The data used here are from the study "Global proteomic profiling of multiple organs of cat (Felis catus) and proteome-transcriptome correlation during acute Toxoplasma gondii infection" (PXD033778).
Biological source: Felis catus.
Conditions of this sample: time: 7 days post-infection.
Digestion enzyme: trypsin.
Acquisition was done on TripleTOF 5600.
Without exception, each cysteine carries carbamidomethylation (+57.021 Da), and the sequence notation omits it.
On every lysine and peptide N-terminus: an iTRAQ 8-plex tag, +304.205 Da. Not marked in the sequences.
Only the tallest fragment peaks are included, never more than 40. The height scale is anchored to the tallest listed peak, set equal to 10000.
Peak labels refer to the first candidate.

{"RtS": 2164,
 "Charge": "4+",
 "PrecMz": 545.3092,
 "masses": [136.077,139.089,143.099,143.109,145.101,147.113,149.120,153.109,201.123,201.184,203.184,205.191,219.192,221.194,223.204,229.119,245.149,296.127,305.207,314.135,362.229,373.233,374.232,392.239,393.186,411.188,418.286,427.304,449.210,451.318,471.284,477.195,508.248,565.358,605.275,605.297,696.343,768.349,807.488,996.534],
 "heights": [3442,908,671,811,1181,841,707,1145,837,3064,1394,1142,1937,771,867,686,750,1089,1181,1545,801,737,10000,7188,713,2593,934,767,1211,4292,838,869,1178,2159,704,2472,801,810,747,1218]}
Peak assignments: 451.32 is y1 +K | 565.36 is y2 +N | 807.49 is y4 +EI | 392.24 is b1 +S | 996.53 is b7 | 471.28 is b2-H2O | 314.14 is int. PTD | 411.19 is int. PPTD | 477.20 is int. PTDY | 605.30 is int. PPPPTD | 136.08 is immonium Y
Suggested sequence: SPPPPTDYLVEINK
Posterior probability: 0.90
Modified residues: only the fixed ones
Theoretical neutral mass: 2177.2193 Da
Precursor error: -5.3 ppm
Explained intensity: 41%
Cleavages seen: 5 of 13
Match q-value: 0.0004
Protein: Utrophin (UTRN, A0ABI7X2K6)
Residues: 1869-1882
Neutral mass: 2177.208 Da
Order not fixed by the main ion series: P2-D7, Y8-V10, E11-I12